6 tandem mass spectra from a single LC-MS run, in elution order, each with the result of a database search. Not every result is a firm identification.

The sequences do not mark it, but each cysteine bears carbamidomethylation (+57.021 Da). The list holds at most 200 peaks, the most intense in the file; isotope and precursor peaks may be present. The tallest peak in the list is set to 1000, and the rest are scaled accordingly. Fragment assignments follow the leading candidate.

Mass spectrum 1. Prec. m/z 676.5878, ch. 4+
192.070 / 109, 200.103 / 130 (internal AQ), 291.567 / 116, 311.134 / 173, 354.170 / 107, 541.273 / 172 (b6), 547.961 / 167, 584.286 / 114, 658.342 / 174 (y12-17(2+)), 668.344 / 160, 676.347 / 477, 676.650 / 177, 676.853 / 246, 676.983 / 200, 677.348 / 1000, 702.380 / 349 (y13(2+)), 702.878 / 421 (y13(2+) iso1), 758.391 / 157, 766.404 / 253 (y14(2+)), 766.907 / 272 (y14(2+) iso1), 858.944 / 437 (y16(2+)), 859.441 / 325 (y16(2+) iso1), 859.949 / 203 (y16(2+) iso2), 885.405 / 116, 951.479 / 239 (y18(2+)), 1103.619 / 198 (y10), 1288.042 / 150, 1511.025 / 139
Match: AAQQAASSSGQGQQAQTPTGKQTDKTK (60%)
Neutral mass: 2702.322 Da

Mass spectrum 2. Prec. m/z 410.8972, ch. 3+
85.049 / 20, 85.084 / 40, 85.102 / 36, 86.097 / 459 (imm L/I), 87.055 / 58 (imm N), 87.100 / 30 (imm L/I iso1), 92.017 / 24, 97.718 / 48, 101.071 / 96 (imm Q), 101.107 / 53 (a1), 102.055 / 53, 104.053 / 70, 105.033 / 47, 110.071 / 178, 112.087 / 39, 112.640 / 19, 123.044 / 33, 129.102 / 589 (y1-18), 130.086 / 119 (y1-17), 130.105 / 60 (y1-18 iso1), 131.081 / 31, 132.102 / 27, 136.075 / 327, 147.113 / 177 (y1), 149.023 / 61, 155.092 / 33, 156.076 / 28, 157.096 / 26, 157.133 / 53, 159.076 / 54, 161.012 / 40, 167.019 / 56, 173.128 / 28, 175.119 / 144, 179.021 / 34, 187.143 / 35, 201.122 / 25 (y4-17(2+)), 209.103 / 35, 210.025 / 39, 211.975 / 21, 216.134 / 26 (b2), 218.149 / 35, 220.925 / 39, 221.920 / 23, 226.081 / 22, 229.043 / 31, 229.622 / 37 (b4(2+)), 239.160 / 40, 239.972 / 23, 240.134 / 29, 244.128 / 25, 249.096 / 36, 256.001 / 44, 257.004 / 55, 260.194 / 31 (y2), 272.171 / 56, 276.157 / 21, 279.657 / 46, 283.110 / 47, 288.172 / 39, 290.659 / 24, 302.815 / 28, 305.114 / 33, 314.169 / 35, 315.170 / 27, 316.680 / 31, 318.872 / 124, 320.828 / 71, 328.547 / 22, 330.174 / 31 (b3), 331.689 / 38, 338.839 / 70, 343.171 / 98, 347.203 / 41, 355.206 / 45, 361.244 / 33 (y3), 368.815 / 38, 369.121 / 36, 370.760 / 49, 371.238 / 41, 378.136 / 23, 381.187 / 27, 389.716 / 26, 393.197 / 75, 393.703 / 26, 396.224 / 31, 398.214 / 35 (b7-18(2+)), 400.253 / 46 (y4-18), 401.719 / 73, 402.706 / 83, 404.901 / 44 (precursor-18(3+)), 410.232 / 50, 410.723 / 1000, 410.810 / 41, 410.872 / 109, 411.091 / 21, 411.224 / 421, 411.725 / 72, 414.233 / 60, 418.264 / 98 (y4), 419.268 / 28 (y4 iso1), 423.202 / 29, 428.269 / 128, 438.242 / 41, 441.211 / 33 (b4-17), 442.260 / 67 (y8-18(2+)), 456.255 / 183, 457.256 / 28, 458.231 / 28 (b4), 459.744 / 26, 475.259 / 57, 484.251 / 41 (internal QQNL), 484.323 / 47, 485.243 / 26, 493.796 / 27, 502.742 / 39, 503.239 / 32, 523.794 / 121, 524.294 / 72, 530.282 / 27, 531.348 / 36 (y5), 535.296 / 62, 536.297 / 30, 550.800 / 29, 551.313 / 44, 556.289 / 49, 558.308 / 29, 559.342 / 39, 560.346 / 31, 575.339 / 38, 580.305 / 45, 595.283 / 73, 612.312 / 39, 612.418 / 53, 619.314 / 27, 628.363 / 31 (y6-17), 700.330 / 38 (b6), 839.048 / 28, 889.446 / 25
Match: KSNQQNLGTIK (99%)
Backbone bonds with an ion: 8 of 10
Neutral mass: 1229.670 Da
Order taken from the database: K1-S2, Q5-N6

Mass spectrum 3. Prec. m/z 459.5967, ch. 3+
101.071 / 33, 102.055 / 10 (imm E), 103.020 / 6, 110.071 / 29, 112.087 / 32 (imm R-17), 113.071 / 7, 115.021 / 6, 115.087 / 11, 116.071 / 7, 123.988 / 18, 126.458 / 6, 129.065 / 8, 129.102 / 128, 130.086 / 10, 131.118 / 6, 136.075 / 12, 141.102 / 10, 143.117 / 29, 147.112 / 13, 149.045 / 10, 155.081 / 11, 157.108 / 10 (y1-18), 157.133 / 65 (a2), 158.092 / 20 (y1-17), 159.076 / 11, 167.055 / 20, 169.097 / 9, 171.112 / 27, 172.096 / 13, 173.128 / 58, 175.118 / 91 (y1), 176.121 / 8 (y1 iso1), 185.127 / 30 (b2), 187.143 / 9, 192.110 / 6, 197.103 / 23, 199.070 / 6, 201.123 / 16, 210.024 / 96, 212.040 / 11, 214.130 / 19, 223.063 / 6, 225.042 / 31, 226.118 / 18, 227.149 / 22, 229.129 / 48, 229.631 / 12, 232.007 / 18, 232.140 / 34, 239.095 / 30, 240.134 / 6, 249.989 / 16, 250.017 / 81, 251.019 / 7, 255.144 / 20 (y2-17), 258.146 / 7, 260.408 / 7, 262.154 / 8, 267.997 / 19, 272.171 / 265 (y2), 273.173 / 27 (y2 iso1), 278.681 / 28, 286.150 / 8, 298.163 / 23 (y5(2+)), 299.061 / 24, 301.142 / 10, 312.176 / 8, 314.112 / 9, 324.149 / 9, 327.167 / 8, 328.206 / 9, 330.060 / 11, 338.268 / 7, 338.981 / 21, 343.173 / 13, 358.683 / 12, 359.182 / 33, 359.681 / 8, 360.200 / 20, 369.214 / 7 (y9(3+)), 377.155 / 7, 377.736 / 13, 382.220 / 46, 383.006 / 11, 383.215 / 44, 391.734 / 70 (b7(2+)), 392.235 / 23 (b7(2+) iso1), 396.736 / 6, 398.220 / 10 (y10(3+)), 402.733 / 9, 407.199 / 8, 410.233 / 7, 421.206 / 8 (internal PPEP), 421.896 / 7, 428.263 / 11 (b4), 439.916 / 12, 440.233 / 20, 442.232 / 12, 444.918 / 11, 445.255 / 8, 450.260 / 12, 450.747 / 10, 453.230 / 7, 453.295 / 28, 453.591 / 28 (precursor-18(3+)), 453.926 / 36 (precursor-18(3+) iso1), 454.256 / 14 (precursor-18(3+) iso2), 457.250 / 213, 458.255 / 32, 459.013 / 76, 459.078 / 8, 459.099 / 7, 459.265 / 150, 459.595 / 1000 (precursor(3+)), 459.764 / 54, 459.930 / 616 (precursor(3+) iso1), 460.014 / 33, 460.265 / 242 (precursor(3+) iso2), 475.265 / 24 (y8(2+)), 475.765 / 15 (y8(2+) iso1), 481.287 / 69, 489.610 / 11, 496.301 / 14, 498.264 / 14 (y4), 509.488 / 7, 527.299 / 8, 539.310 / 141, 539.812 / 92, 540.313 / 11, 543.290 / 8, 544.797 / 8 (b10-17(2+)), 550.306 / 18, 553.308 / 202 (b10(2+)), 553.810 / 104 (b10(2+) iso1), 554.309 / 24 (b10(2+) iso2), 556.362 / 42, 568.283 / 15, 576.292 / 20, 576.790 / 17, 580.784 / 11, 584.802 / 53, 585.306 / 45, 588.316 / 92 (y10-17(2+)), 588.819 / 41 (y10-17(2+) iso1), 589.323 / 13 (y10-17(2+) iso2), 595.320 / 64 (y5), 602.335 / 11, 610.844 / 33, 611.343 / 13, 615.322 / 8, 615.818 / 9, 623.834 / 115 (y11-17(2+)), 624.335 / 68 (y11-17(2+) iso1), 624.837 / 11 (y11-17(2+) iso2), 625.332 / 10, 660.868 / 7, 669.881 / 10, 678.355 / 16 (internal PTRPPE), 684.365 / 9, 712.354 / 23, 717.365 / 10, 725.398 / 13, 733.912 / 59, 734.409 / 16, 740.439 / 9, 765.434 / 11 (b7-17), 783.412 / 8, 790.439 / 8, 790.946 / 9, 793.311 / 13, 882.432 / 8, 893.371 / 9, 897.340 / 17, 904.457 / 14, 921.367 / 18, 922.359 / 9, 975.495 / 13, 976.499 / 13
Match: LASRPTRPPEPR (99%)
Backbone bonds with an ion: 7 of 11
Protein: La-related protein 1 (LARP1, Q6PKG0)
Protein positions: 268-279
Neutral mass: 1375.768 Da
Order taken from the database: L1-A2, P5-R7, P9-E10

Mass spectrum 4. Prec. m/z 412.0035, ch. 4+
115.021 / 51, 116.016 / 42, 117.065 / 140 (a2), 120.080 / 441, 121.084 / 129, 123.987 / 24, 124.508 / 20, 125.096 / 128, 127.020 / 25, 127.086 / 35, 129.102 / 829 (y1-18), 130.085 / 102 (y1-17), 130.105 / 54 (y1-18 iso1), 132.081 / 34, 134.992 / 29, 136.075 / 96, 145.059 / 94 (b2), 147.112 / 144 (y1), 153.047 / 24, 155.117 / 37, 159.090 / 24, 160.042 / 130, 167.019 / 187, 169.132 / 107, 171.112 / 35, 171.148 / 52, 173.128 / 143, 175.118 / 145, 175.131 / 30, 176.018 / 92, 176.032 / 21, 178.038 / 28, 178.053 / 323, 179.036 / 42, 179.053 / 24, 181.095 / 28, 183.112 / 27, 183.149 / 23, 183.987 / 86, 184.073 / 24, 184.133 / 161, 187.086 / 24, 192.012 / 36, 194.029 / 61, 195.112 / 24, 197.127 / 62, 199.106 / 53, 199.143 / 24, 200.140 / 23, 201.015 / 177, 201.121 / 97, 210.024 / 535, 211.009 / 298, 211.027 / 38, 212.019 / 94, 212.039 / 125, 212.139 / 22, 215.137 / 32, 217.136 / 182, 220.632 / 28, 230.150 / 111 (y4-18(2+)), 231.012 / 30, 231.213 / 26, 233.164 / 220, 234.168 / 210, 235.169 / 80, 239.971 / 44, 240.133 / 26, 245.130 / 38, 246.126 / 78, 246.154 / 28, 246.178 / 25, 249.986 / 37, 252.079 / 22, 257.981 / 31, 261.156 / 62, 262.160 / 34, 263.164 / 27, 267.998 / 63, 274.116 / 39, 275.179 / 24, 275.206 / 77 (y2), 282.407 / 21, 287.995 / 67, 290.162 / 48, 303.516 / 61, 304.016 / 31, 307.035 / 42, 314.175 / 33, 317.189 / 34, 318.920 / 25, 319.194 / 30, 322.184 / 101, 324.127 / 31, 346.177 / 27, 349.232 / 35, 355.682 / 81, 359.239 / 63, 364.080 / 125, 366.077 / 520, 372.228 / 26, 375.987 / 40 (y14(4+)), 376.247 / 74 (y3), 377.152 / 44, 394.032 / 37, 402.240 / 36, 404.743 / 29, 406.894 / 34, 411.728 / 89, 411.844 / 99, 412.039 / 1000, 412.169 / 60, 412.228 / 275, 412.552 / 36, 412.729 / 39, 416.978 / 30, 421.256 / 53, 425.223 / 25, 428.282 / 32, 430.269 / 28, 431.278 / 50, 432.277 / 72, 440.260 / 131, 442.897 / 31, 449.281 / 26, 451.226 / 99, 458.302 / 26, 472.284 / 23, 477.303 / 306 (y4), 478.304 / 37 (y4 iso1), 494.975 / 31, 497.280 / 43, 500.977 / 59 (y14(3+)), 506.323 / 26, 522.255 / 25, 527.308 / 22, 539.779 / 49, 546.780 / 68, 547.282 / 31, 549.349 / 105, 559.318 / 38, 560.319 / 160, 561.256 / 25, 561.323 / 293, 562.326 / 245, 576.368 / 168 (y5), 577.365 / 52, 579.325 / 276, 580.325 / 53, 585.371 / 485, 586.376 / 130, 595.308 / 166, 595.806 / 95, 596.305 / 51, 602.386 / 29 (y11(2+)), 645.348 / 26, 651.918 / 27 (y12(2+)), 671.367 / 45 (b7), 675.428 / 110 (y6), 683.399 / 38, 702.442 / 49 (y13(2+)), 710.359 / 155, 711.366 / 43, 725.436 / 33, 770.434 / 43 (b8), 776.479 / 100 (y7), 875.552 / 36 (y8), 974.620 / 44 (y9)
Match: SGPTVTKVVTVVTTKK (90%)
Backbone bonds with an ion: 13 of 15
Neutral mass: 1643.985 Da
Order taken from the database: S1-G2, T6-K7

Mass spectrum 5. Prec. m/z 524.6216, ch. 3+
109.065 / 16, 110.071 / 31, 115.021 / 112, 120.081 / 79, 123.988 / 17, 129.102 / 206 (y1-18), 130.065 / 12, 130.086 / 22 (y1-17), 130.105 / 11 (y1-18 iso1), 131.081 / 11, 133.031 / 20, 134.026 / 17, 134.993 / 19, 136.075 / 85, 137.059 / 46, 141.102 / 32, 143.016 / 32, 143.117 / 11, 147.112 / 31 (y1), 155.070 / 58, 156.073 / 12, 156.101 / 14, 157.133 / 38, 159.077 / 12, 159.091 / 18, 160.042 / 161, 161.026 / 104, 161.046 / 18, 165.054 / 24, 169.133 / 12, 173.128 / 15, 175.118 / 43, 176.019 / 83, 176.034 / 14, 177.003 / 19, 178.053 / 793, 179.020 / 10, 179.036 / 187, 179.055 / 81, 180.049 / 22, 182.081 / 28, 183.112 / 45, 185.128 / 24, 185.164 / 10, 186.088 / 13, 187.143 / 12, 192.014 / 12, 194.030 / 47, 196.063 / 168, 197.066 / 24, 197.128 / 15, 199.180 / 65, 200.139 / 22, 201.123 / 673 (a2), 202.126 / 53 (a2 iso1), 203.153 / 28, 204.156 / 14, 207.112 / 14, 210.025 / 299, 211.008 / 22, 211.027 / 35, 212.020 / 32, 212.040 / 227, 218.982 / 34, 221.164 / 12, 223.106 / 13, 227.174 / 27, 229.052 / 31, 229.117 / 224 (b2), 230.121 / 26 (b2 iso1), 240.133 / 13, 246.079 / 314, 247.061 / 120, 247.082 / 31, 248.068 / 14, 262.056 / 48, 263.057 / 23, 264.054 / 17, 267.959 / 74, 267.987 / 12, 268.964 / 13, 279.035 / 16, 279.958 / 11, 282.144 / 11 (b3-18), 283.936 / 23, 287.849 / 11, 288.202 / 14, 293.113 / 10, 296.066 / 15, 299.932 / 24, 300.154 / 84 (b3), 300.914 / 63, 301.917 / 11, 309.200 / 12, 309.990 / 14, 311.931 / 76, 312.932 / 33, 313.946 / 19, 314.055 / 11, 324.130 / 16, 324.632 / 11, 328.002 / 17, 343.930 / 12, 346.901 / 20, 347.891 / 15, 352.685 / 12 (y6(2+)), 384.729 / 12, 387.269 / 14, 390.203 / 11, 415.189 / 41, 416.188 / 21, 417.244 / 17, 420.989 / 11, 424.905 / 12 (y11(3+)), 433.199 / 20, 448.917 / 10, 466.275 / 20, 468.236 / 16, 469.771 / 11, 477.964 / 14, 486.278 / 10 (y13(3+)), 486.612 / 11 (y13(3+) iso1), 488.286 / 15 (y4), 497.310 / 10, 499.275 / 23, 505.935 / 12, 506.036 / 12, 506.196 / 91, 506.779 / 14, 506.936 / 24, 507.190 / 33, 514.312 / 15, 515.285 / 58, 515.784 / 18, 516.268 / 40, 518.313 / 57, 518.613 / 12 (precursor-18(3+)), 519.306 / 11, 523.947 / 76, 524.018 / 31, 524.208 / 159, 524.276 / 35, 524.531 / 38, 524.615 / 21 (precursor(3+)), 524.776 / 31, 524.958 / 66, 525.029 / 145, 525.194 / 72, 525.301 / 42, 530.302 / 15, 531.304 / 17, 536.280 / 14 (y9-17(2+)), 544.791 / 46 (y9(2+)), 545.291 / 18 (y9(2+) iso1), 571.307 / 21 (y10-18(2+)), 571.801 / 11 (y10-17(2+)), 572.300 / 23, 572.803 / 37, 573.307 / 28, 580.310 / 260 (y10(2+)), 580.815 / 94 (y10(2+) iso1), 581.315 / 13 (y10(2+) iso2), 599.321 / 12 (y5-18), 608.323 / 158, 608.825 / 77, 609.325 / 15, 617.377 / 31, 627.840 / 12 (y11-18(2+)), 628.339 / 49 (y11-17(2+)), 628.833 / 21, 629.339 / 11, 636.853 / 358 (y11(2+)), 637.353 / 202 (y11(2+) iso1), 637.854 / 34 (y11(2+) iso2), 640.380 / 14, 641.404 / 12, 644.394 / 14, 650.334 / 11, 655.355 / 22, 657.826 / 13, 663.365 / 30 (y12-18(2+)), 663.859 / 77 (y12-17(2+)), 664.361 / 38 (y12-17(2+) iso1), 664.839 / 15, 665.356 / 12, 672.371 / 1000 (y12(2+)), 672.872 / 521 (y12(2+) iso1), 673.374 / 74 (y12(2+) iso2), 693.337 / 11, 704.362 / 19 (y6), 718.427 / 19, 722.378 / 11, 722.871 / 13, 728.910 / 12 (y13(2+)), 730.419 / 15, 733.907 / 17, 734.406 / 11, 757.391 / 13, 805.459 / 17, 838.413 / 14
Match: DLALAIRDSERQGK (99%)
Backbone bonds with an ion: 8 of 13
Neutral mass: 1570.843 Da
Order taken from the database: I6-D8, S9-E10, R11-G13
Apparently also in the isolation window: LLRKQESTVMVLR (3+, m/z 524.98): y1 175.12, b2 227.17, y2 288.20, y3 387.27, y4 518.31, y5 617.38, y6 718.43, y7 805.46

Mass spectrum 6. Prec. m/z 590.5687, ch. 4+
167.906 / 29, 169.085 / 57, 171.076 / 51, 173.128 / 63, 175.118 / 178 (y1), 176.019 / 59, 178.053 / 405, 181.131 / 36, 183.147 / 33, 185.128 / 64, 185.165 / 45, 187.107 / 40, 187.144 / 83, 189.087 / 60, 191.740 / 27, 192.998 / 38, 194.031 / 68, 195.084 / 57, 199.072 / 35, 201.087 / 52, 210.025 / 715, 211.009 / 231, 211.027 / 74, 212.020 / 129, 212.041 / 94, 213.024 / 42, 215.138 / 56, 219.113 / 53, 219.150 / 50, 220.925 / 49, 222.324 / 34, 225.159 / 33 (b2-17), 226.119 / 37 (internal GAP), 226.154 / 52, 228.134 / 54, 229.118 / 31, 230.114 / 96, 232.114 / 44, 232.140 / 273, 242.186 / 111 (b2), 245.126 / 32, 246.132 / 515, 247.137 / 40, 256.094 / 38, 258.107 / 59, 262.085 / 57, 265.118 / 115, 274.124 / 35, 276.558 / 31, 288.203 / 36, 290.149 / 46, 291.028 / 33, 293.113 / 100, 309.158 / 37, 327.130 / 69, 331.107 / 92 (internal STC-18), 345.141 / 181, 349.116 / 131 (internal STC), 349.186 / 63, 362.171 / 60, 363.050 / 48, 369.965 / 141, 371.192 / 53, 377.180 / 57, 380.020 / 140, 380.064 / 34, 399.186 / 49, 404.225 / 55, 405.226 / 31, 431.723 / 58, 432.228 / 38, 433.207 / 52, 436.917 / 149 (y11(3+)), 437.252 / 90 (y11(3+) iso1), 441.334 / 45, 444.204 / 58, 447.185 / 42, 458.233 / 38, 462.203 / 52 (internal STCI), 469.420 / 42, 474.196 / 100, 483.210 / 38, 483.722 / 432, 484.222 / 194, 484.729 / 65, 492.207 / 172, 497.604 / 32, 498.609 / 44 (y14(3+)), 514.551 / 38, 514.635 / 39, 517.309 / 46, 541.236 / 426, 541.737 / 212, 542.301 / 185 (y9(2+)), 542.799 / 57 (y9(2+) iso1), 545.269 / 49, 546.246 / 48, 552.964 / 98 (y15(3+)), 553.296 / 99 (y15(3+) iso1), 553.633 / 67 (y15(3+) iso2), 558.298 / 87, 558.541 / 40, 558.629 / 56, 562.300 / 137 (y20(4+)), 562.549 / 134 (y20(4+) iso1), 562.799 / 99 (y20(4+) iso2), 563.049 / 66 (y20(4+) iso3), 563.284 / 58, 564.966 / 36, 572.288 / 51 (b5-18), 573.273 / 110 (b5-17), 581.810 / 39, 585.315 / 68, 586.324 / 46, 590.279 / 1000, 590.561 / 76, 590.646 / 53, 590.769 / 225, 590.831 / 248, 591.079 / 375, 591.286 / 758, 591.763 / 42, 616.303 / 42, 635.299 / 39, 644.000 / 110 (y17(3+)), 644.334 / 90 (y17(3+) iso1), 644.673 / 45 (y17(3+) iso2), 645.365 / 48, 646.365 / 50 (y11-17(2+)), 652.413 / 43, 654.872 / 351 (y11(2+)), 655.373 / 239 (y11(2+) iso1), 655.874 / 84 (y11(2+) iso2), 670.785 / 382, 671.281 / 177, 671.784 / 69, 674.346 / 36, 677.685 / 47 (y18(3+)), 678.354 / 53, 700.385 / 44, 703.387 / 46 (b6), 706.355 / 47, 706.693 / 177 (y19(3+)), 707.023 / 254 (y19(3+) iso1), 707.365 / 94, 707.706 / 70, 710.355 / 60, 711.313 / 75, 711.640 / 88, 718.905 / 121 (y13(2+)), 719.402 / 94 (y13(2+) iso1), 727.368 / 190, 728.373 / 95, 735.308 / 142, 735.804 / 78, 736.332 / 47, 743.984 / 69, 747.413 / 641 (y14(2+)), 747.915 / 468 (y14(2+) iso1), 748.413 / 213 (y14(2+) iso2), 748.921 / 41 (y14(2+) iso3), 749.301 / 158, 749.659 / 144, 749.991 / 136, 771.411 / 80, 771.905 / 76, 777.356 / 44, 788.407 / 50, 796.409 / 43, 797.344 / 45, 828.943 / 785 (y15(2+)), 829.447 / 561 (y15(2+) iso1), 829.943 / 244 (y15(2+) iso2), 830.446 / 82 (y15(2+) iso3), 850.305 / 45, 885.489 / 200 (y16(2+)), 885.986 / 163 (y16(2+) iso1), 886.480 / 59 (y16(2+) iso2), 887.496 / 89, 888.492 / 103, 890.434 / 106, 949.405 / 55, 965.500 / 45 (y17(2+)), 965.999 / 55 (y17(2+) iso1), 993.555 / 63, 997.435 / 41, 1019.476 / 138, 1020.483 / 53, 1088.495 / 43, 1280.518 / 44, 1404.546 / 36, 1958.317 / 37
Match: LKSTCIYGGAPKGPQIRDLER (99%)
Backbone bonds with an ion: 11 of 20
Neutral mass: 2358.246 Da
Order taken from the database: G9-A10, P11-K12, G13-E20

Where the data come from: Species listed for the study: Homo sapiens and Mus musculus. The proteins were cleaved with trypsin. Instrument | Q Exactive.